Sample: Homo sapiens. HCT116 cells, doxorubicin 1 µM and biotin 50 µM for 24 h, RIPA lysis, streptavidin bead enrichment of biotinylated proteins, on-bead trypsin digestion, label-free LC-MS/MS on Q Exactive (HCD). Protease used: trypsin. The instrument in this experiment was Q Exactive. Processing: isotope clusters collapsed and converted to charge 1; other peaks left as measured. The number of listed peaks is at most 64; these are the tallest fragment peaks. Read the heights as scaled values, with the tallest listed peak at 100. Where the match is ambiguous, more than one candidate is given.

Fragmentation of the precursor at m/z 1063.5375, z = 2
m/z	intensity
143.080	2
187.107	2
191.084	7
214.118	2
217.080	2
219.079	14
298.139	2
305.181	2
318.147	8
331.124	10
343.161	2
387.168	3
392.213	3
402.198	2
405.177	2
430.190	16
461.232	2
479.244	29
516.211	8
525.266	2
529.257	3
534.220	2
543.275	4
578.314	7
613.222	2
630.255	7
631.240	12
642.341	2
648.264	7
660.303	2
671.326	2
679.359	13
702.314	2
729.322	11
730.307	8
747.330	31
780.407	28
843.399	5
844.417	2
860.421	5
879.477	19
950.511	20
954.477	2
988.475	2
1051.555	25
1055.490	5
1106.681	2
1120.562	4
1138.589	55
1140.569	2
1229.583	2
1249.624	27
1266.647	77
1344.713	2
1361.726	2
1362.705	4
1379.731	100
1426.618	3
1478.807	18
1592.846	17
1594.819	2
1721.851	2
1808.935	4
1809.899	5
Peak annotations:
305.18	y3
392.21	y4
479.24	y5
578.31	y6
679.36	y7
780.41	y8
879.48	y9
950.51	y10
1051.56	y11
1138.59	y12
1266.65	y13
1379.73	y14
1478.81	y15
1592.85	y16
1808.94	y18
219.08	b2
318.15	b3
405.18	b4
534.22	b5
648.26	b6
747.33	b7
860.42	b8
988.48	b9
461.23	y5-H2O
1249.62	y13-NH3
1361.73	y14-H2O
1362.71	y14-NH3
387.17	b4-H2O
516.21	b5-H2O
630.26	b6-H2O
631.24	b6-NH3
729.32	b7-H2O
730.31	b7-NH3
1229.58	b12-H2O
191.08	a2
187.11	internal VS
214.12	internal NV
217.08	internal SE
331.12	internal SEN
343.16	internal ENV
430.19	internal VSEN
What it could be:
- SMVSENVIQSTAVTTVSSGTK | almost certain
Elemental formula: C87H152N24O35S | Calculated monoisotopic mass: 2125.0573 Da | Bond coverage: 17 of 20 | Protein's organism: Homo sapiens | Precursor neutral mass: 2125.060 Da | Peptide ends: one end was not made by the enzyme | Residues whose order the peaks leave open: S1-M2, G19-K21